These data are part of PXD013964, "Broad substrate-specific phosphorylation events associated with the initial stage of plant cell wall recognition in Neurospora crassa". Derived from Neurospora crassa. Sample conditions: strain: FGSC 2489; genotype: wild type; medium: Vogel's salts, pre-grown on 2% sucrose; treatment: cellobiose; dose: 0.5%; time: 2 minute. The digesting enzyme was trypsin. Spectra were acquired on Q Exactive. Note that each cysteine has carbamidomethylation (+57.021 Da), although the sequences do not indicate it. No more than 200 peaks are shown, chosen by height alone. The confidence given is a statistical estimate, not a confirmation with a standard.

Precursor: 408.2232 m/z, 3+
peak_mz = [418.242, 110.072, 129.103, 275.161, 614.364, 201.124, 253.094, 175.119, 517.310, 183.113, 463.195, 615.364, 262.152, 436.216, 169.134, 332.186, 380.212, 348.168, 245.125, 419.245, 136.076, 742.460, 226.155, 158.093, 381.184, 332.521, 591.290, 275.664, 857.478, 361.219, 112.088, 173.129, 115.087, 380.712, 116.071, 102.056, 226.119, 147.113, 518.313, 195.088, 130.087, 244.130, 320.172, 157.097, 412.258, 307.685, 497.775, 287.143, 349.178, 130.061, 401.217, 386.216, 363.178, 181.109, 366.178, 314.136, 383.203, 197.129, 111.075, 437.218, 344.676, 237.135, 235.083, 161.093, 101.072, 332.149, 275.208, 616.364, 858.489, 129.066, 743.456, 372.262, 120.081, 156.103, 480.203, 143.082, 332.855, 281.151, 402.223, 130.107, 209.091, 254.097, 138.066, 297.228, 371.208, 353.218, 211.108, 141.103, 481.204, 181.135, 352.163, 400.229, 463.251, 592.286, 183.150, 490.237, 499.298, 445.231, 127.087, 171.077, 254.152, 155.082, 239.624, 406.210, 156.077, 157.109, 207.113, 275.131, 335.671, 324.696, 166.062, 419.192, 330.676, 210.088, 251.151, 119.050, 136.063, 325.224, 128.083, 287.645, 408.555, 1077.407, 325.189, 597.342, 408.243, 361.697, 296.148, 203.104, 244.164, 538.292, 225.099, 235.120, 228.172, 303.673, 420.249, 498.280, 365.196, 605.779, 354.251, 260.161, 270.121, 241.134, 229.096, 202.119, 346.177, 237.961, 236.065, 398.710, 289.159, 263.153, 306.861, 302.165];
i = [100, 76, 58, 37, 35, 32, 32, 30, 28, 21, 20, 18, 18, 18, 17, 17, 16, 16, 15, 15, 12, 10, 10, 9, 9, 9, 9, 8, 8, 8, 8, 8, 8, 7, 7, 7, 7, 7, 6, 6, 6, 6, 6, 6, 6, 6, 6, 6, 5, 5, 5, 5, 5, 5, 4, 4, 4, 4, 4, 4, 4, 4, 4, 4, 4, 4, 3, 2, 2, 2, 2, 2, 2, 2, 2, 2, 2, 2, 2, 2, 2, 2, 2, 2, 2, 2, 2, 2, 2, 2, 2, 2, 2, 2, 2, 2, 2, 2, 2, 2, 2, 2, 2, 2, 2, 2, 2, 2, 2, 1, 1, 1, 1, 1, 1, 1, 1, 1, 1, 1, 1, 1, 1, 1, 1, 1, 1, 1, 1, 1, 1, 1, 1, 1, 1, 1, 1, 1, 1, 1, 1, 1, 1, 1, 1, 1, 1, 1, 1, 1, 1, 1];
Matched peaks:
- y1, 175.119
- y2, 262.152
- y3, 361.219
- y4, 418.242
- y5, 517.310
- y6, 614.364
- y6^2, 307.685
- y7, 742.460
- y8, 857.478
- y9^2, 497.775
- y9^3, 332.186
- b3, 366.178
- y1-18, 157.109
- y1-17, 158.093
- y2-17, 245.125
- y4-18, 400.229
- y4-17, 401.217
- y5-18, 499.298
- y6-17, 597.342
- b2-18, 211.108
- b3-18, 348.168
- b4-18, 463.195
- b5-18, 591.290
- b5-18^2, 296.148
- b6-18^2, 344.676
- a1, 102.056
- a2, 201.124
- internal-VG-28, 129.103
- internal-VG, 157.097
- internal-PV-28, 169.134
- internal-PV, 197.129
- internal-HD-28, 225.099
- internal-KP, 226.155
- internal-VH, 237.135
- internal-DK, 244.130
- internal-HD, 253.094
- internal-PVG, 254.152
- internal-KPV, 325.224
- internal-VHD, 352.163
- internal-PVGV, 353.218
- H immonium, 110.072
- R-17 immonium, 112.088
- H immonium iso1, 111.075
- internal-VG-28 iso1, 130.107
- internal-HD iso1, 254.097
- y2 iso1, 263.153
- y9^3 iso1, 332.521
- y9^3 iso2, 332.855
- y4-17 iso1, 402.223
- y4 iso1, 419.245
- y4 iso2, 420.249
- y9^2 iso1, 498.280
- y5 iso1, 518.313
- y6 iso1, 615.364
- y6 iso2, 616.364
- y8 iso1, 858.489
Proposed sequence: EVHDKPVGVSR 0.99
Modified residues: none; Calculated mass: 1221.6466 Da; Mass error: +1.0 ppm; Matched intensity: 66%; Bond coverage: 9 of 10; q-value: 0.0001; Protein: DUF866 domain-containing protein (NCU08505, Q7SC96)